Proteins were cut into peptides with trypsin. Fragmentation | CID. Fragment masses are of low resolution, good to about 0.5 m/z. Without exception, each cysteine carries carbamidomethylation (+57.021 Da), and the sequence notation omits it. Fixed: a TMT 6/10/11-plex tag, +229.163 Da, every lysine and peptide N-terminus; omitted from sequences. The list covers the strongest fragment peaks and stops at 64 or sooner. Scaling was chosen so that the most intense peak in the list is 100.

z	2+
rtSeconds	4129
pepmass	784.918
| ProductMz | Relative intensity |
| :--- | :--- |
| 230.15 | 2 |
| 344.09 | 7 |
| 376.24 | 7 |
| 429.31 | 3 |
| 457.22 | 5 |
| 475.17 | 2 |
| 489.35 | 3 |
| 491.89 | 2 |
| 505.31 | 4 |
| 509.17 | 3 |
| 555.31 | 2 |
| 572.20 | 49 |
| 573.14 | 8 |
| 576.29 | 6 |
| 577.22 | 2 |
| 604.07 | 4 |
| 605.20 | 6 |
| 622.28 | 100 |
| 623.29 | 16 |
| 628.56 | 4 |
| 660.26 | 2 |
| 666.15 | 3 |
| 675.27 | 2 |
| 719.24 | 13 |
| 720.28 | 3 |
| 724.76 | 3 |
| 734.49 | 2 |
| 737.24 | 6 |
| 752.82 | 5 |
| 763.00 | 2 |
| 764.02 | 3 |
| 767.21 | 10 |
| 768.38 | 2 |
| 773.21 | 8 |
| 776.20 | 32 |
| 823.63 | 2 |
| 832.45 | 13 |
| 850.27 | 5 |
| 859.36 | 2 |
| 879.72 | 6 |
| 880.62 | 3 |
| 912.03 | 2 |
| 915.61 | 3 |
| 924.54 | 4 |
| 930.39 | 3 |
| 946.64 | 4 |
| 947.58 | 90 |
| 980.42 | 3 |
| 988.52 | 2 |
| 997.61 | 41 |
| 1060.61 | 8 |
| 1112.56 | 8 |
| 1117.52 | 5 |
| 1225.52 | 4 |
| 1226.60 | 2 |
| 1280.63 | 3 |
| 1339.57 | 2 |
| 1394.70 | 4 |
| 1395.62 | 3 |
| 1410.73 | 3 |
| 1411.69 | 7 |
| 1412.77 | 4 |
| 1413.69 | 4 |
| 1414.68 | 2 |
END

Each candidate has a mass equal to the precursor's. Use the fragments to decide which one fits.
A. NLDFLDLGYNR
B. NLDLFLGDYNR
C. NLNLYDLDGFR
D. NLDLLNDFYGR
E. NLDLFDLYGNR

A fits best. b and y ions with a match: 17 for A, 11 for B, 5 for C, 7 for D and 14 for E.

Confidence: high, 99%
Fragment matches: 344.09 (b1) | 429.31 (a2) | 457.22 (b2) | 509.17 (y4) | 555.31 (b3-NH3) | 572.20 (b3) | 573.14 (b3+i) | 605.20 (y5-NH3) | 622.28 (y5) | 623.29 (y5+i) | 719.24 (b4 or y6-H2O) | 737.24 (y6) | 776.20 (p-H2O²⁺) | 832.45 (b5) | 850.27 (y7) | 930.39 (b6-NH3) | 947.58 (b6) | 980.42 (y8-NH3) | 997.61 (y8) | 1060.61 (b7) | 1112.56 (y9) | 1117.52 (b8) | 1225.52 (y10) | 1226.60 (y10+i) | 1280.63 (b9) | 1394.70 (b10) | 1395.62 (b10+i)